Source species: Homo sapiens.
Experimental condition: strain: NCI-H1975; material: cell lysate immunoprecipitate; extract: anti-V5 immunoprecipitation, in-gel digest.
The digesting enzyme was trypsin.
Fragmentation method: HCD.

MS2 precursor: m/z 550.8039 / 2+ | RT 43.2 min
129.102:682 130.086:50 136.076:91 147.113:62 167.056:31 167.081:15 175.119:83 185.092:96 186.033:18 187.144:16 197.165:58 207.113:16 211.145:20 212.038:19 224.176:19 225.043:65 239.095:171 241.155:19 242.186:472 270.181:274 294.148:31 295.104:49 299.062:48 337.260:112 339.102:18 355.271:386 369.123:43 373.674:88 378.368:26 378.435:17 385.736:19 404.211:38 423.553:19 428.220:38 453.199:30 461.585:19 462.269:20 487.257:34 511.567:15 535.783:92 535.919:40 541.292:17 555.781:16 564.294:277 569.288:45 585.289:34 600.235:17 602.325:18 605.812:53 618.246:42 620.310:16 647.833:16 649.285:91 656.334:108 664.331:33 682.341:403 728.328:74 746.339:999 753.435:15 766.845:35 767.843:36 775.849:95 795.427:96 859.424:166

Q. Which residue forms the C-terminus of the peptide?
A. Lysine [K].

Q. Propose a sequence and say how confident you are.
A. LKIPPEEM(ox)K
Confidence in the match: 0.98

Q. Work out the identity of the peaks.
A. 129.102 (y1-H2O), 130.086 (y1-NH3), 147.113 (y1), 211.145 (internal IP), 224.176 (b2-H2O), 242.186 (b2), 294.148 (y2), 337.260 (b3-H2O), 355.271 (b3), 373.674 (y6^2), 453.199 (internal PPEE), 585.289 (y5-CH4SO), 600.235 (internal PPEEM(ox)), 649.285 (y5), 682.341 (y6-CH4SO), 728.328 (y6-H2O), 746.339 (y6), 795.427 (y7-CH4SO), 859.424 (y7)